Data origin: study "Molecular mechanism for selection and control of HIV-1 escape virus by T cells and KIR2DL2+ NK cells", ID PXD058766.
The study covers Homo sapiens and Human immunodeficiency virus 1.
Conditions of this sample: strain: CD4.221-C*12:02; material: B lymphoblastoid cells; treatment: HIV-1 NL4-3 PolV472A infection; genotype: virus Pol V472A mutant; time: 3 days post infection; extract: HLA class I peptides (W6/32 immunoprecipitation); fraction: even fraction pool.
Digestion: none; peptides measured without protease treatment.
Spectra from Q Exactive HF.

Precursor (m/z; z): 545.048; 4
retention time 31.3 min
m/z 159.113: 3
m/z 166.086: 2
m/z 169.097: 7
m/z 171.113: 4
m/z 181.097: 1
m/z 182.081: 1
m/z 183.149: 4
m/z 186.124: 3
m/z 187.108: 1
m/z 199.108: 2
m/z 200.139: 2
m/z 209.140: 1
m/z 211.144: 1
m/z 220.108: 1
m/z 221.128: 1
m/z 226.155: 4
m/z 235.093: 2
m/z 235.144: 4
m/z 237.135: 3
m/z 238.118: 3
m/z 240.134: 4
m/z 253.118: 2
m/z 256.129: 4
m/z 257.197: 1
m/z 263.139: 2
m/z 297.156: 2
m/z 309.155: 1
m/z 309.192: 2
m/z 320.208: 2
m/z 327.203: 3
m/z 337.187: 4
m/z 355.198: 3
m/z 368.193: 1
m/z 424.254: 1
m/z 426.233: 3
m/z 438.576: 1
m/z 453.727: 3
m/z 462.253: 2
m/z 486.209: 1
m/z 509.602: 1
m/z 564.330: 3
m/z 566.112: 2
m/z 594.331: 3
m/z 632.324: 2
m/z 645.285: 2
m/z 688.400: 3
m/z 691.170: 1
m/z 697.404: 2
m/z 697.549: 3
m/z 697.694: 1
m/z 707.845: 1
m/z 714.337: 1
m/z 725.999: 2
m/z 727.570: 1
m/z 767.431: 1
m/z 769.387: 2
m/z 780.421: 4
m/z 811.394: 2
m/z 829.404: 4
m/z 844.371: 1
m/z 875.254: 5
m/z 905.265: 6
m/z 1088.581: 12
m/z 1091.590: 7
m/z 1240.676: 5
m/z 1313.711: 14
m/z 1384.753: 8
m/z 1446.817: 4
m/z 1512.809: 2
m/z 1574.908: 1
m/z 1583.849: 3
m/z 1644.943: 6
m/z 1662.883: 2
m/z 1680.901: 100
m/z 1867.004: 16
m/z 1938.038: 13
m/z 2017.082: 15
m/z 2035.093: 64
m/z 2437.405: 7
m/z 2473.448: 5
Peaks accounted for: 235.093 [y(2) +SE], 632.324 [y(6)], 1313.711 [y(12)], 438.576 [y(12)^3], 1384.753 [y(13) +A], 462.253 [y(13)^3], 1512.809 [y(14) +Q], 1583.849 [y(15) +A], 1680.901 [y(16) +P], 1867.004 [y(18) +SV], 1938.038 [y(19) +A], 2035.093 [y(20) +P], 240.134 [b(3) +AAP], 1662.883 [y(16)-H2O], 2017.082 [y(20)-H2O], 159.113 [internal-SV-CO], 169.097 [internal-AP], 171.113 [internal-PT-CO], 181.097 [internal-PT-H2O], 187.108 [internal-SV], 199.108 [internal-PT], 200.139 [internal-KA], 226.155 [internal-PK], 238.118 [internal-PAS-H2O], 256.129 [internal-PAS], 297.156 [internal-PAQ], 309.192 [internal-PTK-H2O], 327.203 [internal-PTK], 355.198 [internal-PASV], 368.193 [internal-PAQA]
Leading candidate: AAPASVPAQAPKRTQAPTKASE 99%
Molecular formula: C93H157N29O31
Calculated mass: 2176.1600 Da
Intensity explained: 67%
Bonds covered: 10 of 21
Taxon: Homo sapiens
Residues the ladder does not order: S5-V6, P11-A16, P17-A20, S21-E22